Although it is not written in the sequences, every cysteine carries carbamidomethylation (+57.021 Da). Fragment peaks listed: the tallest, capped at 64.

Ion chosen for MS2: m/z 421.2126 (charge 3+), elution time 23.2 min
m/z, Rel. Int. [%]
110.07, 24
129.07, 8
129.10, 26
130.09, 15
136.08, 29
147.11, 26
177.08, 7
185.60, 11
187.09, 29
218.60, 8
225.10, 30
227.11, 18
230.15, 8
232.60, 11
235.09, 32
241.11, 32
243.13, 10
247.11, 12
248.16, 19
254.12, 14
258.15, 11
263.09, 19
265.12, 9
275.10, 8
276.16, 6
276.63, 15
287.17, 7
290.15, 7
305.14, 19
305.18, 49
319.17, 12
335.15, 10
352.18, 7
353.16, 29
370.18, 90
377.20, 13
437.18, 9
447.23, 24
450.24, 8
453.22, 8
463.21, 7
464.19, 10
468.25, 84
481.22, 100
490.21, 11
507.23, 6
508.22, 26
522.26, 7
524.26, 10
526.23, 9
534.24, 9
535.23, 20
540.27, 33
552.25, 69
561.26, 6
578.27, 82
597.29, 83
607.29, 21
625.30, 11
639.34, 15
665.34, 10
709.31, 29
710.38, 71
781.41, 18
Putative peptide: HSQQALEYGTK
Conf.: 99%
Alternative assignments: none in contention
Modified residues: none; Elemental formula: C54H84N16O19; Calculated monoisotopic mass: 1260.6099 Da; Intensity explained: 58%; Cleavages seen: 9 of 10; Source protein: Succinate--CoA ligase [ADP/GDP-forming] subunit alpha, mitochondrial (SUCLG1, P53597); Location: 71-81; Species: Homo sapiens; Neutral mass: 1260.616 Da; Residues whose order the peaks leave open: H1-S2
Ion assignments:
immonium H 110.07
y1-H2O 129.10
y1-NH3 130.09
immonium Y 136.08
y1 147.11
b3^2 177.08
b2 225.10
y2-H2O 230.15
b4-NH3^2 232.60
b4^2 241.11
int(LE) 243.13
y2 248.16
b5^2 276.63
y3-H2O 287.17
y3 305.18
b3-H2O 335.15
b3 353.16
y4-H2O 450.24
a4 453.22
b4-H2O 463.21
b4-NH3 464.19
y4 468.25
b4 481.22
a5 524.26
b5-H2O 534.24
b5-NH3 535.23
b5 552.25
y5 597.29
b6 665.34
y6 710.38
y7 781.41

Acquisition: The sample was sourced from Homo sapiens. Ion dissociation was performed by HCD.